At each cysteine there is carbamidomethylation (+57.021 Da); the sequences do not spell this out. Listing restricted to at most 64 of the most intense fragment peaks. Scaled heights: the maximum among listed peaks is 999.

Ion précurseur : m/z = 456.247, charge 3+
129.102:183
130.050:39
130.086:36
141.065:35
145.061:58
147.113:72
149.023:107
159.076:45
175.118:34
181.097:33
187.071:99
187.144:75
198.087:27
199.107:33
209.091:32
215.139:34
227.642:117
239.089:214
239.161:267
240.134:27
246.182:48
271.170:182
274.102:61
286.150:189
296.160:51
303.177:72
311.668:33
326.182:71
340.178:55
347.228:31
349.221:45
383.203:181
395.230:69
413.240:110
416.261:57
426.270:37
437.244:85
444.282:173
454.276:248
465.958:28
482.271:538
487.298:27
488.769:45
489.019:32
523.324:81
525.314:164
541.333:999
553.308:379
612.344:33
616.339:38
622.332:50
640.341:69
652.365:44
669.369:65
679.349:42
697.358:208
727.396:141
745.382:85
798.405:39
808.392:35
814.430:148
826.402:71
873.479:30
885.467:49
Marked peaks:
129.102,y1-H2O
130.086,y1-NH3
141.065,AS-H2O internal
145.061,SG internal
147.113,y1
159.076,AS internal
181.097,PT-H2O internal
187.071,GE internal
199.107,PT internal
246.182,y2
271.170,y5^2
274.102,SGE internal
286.150,b2
296.160,PPT internal
311.668,b6-H2O^2
340.178,b7-H2O^2
347.228,y3
383.203,b3
395.230,PPTV internal
426.270,y4-H2O
444.282,y4
454.276,a4
482.271,b4
523.324,y5-H2O
525.314,a5
541.333,y5
553.308,b5
612.344,a6
622.332,b6-H2O
640.341,b6
652.365,y6-H2O
669.369,a7
679.349,b7-H2O
697.358,b7
727.396,y7
798.405,a8
808.392,b8-H2O
814.430,y8
826.402,b8
885.467,y9
Candidates, best first:
* REPVASGEPPTVK	0.99
Mods: none; Intensity explained: 75%; Species: Homo sapiens; Measured neutral mass: 1365.719 Da

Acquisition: The sample was sourced from Homo sapiens. Peptides were fragmented with HCD.